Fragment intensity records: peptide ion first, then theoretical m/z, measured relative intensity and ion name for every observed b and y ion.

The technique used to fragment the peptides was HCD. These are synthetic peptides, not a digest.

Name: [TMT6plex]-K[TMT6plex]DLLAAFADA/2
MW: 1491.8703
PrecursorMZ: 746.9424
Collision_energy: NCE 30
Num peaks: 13
205.082 5 y_2+
276.119 3 y_3+
423.187 3 y_4+
500.334 38 b_5++
535.852 82 b_6++
609.387 85 b_7++
644.905 61 b_8++
702.419 100 b_9++
815.539 2 b_3+
928.623 7 b_4+
999.660 7 b_5+
1070.697 8 b_6+
1217.766 3 b_7+

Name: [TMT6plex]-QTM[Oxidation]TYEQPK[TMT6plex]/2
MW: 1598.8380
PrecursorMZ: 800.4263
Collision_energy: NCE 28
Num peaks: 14
358.229 44 b_1+
376.276 6 y_1+
459.276 14 b_2+
473.328 100 y_2+
601.387 30 y_3+
606.312 10 b_3+
707.360 5 b_4+
730.430 14 y_4+
870.423 7 b_5+
893.493 14 y_5+
994.541 7 y_6+
999.465 17 b_6+
1127.524 23 b_7+
1242.624 9 y_8+

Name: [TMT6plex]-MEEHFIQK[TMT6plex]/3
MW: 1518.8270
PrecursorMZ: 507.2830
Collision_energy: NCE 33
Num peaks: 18
252.671 1 y_2++
309.213 2 y_3++
361.211 2 b_1+
376.276 23 y_1+
378.681 100 b_4++
382.747 1 y_4++
451.276 3 y_5++
452.215 34 b_5++
490.253 9 b_2+
504.334 61 y_2+
508.757 6 b_6++
515.798 1 y_6++
572.787 3 b_7++
617.418 38 y_3+
619.296 37 b_3+
756.355 23 b_4+
764.487 12 y_4+
903.423 2 b_5+

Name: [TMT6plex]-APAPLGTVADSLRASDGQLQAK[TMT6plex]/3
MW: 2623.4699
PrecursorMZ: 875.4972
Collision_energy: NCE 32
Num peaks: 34
301.207 68 b_1+
376.276 25 y_1+
398.260 2 b_2+
447.313 10 y_2+
469.297 17 b_3+
575.371 8 y_3+
679.434 5 b_5+
688.456 6 y_4+
708.412 2 y_11++
736.456 2 b_6+
739.930 5 b_13++
751.928 59 y_12++
809.442 5 y_13++
837.503 5 b_7+
844.960 3 y_14++
873.536 56 y_6+
894.494 5 y_15++
936.572 3 b_8+
945.018 3 y_16++
969.018 2 b_18++
973.529 14 y_17++
988.562 3 y_7+
1007.609 2 b_9+
1025.560 3 b_19++
1030.071 2 y_18++
1075.594 7 y_8+
1078.597 28 y_19++
1089.589 7 b_20++
1114.116 6 y_20++
1122.636 20 b_10+
1125.108 8 b_21++
1146.632 6 y_9+
1162.642 100 y_21++
1502.849 2 y_12+

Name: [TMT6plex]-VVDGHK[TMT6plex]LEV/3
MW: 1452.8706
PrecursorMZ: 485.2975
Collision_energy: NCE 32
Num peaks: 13
247.129 2 y_2+
329.239 7 b_1+
360.213 7 y_3+
369.211 100 b_5++
427.768 10 y_5++
428.307 5 b_2+
456.279 22 y_6++
543.334 56 b_3+
547.840 51 b_6++
600.355 54 b_4+
604.382 7 b_7++
668.903 5 b_8++
717.471 17 y_4+

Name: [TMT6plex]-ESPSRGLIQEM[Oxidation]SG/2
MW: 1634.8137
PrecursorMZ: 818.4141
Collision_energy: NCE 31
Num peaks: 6
359.213 40 b_1+
446.245 40 b_2+
599.343 20 b_9++
663.864 100 b_10++
737.382 60 b_11++
780.898 20 b_12++

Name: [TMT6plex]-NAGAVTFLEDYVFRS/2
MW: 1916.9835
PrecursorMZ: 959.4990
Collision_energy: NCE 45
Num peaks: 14
262.151 22 y_2+
344.213 100 b_1+
409.219 12 y_3+
415.250 38 b_2+
472.272 78 b_3+
508.288 7 y_4+
543.309 100 b_4+
642.377 51 b_5+
671.351 81 y_5+
743.425 45 b_6+
786.378 13 y_6+
890.493 16 b_7+
1003.577 4 b_8+
1247.647 11 b_10+

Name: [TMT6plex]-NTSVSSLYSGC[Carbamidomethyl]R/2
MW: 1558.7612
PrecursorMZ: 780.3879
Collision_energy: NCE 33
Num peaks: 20
175.119 96 y_1+
344.213 94 b_1+
392.171 22 y_3+
445.261 69 b_2+
479.203 43 y_4+
532.293 79 b_3+
631.361 76 b_4+
642.266 45 y_5+
718.393 52 b_5+
755.350 19 y_6+
805.425 85 b_6+
842.383 34 y_7+
918.509 95 b_7+
929.415 100 y_8+
1028.483 32 y_9+
1081.573 60 b_8+
1115.515 85 y_10+
1168.605 28 b_9+
1216.563 87 y_11+
1385.657 31 b_11+

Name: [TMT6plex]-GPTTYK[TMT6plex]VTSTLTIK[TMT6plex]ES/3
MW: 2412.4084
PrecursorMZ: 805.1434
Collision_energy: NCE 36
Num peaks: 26
287.192 18 b_1+
485.292 5 b_3+
553.834 33 b_6++
554.327 9 y_8++
586.340 9 b_4+
592.350 25 y_3+
603.368 31 b_7++
653.892 24 b_8++
654.385 9 y_10++
697.408 16 b_9++
705.434 13 y_4+
747.932 22 b_10++
749.403 7 b_5+
804.474 100 b_11++
806.482 22 y_5+
833.014 16 y_11++
854.998 27 b_12++
911.540 7 b_13++
914.545 4 y_12++
919.566 13 y_6+
1020.614 15 y_7+
1064.119 15 y_15++
1106.661 5 b_6+
1107.646 18 y_8+
1208.694 15 y_9+
1307.762 7 y_10+

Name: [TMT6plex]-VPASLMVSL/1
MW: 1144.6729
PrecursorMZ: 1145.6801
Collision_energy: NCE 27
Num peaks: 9
329.239 85 b_1+
426.291 2 b_2+
497.328 17 b_3+
584.361 21 b_4+
697.445 44 b_5+
817.449 74 y_8+
828.485 73 b_6+
927.553 100 b_7+
1014.586 40 b_8+

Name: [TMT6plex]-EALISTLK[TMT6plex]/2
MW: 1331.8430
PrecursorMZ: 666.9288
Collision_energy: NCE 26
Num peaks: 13
359.213 31 b_1+
376.276 51 y_1+
430.250 12 b_2+
489.360 10 y_2+
543.334 67 b_3+
590.407 15 y_3+
656.418 88 b_4+
677.440 100 y_4+
743.450 16 b_5+
790.524 55 y_5+
903.608 12 y_6+
957.582 16 b_7+
974.645 32 y_7+

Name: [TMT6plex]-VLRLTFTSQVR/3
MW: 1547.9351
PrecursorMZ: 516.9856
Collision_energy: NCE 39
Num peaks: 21
175.119 100 y_1+
274.187 8 y_2+
295.666 2 y_5++
299.716 40 b_3++
329.239 30 b_1+
356.258 2 b_4++
402.246 7 y_3+
406.781 9 b_5++
442.323 21 b_2+
480.316 11 b_6++
489.278 37 y_4+
530.839 19 b_7++
554.317 5 y_9++
574.355 37 b_8++
590.326 64 y_5+
610.859 13 y_10++
638.385 73 b_9++
687.919 22 b_10++
737.394 43 y_6+
838.442 28 y_7+
951.526 17 y_8+

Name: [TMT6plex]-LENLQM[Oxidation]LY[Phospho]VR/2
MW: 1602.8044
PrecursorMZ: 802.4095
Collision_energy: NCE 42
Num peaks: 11
175.119 100 y_1+
274.187 14 y_2+
343.254 61 b_1+
472.297 61 b_2+
517.217 14 y_3+
586.340 96 b_3+
630.301 21 y_4+
699.424 50 b_4+
827.482 44 b_5+
974.518 4 b_6+
1429.700 2 b_9+